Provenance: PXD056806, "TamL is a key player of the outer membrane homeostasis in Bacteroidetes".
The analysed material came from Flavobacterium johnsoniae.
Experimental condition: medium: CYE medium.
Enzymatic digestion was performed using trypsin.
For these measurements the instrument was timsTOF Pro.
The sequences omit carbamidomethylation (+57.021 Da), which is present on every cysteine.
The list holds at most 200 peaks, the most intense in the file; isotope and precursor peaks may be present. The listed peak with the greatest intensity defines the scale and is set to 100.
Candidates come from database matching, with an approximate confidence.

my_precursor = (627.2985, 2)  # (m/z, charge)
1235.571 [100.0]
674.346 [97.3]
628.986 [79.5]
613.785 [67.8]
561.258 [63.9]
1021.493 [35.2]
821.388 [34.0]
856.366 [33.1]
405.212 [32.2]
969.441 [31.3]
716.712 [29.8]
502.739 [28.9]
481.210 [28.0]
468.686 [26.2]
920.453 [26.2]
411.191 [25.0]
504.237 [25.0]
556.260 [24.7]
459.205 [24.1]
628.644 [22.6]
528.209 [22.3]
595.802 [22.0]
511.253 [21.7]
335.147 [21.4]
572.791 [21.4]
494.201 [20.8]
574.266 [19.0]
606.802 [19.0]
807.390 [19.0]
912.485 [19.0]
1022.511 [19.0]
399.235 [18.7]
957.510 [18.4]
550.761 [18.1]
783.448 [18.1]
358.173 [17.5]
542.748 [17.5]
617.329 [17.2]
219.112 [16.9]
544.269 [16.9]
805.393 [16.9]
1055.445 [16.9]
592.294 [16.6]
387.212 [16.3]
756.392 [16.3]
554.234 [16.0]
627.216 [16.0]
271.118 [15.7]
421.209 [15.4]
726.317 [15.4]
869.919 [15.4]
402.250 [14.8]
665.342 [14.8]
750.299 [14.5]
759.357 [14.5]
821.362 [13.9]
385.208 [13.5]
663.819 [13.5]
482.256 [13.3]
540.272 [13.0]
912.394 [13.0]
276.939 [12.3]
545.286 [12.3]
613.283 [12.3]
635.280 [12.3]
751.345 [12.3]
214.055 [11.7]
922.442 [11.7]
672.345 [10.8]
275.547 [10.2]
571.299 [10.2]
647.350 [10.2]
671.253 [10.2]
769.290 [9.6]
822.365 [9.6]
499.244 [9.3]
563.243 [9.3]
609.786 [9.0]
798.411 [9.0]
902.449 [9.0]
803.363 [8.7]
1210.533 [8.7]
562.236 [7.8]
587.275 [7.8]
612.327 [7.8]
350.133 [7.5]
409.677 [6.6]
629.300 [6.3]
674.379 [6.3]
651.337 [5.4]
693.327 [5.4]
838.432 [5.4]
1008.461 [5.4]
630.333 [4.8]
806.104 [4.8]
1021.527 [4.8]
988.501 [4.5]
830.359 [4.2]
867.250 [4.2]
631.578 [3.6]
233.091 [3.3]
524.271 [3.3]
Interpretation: TMTVM[Oxidation]LGENNK 99%
PTMs: oxidation on M5
Elemental formula: C50H88N14O19S2
Intensity explained: 22%
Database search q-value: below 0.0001
Taxon: Flavobacterium johnsoniae
Ion assignments: 504.237 y4 | 561.258 y5 +G | 674.346 y6 +L | 821.388 y7 +M[Oxidation] | 411.191 y7^2 | 920.453 y8 +V | 1021.493 y9 +T | 511.253 y9^2 | 233.091 b2 +TM | 693.327 b6 | 358.173 y3-17 | 803.363 y7-18 | 902.449 y8-18 | 502.739 y9-17^2 | 562.236 b5-18